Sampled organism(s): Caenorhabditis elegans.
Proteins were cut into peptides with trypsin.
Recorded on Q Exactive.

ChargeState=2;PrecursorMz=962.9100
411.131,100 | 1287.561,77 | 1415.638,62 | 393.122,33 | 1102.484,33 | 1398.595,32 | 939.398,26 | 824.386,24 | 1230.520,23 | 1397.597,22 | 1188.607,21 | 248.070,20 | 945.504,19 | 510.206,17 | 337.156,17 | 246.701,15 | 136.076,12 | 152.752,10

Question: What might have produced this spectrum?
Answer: C[+57.0215]SYVQGQYDTSEGFQR (confidence 99%)

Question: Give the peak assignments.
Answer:
| m/z | ion |
|---|---|
| 411.131 | b3 |
| 1287.561 | y11 |
| 1415.638 | y12 |
| 393.122 | b3-H2O |
| 1102.484 | y9 |
| 1398.595 | y12-NH3 |
| 939.398 | y8 |
| 824.386 | y7 |
| 1230.520 | y10 |
| 1397.597 | y12-H2O |
| 248.070 | b2 |
| 510.206 | b4 |
| 136.076 | Y immonium |